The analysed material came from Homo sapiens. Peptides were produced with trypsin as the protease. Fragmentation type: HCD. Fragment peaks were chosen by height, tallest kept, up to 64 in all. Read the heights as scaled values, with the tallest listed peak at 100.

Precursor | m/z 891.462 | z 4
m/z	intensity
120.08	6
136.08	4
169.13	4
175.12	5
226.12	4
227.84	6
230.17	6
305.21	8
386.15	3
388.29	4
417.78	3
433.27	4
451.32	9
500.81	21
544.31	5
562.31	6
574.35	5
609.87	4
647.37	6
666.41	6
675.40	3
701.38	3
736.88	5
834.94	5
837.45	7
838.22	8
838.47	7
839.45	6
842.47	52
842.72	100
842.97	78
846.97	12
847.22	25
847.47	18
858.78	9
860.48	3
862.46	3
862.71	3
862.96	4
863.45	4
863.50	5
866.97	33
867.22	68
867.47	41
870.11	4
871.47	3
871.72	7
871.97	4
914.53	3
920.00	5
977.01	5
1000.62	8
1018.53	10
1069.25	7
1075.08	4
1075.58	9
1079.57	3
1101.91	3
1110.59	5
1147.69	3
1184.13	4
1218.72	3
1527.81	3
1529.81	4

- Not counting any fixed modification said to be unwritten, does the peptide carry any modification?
  Yes, this peptide has a TMTpro tag on the N-terminus, carbamidomethylation on C10, phosphorylation on T16, phosphorylation on S21 and a TMTpro tag on K25.

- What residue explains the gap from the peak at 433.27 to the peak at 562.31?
  A gap of 129.04 fits glutamate (E), residue mass 129.04.

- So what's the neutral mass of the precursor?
  That works out to 3561.819 Da: (m/z − 1.00728) × 4.

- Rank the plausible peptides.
  [+304.2071]-QEINAARPQC[+57.0215]PVGLNT[+79.9663]LAFPS[+79.9663]INRK[+304.2071] - confident

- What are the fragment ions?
  451.32	y1
417.78	y4++
433.27	b1
562.31	b2
675.40	b3
860.48	b5
544.31	b7++
736.88	b10++
834.94	b12++
863.45	b13++
920.00	b14++
977.01	b15++
1000.62	y6-H3PO4
500.81	y6-H3PO4++
1147.69	y7-H3PO4
574.35	y7-H3PO4++
1218.72	y8-H3PO4
609.87	y8-H3PO4++
666.41	y9-H3PO4++
842.47	b5-H2O
1018.53	b16-H3PO4++
1075.08	b17-H3PO4++
1110.59	b18-H3PO4++
1184.13	b19-H3PO4++
866.97	p-H3PO4++++
386.15	internal PQC[+57.0215]
120.08	Imm-F
305.21	whole tag
867.22	p-H3PO4++++ M+1
867.47	p-H3PO4++++ M+2
1075.58	b17-H3PO4++ M+1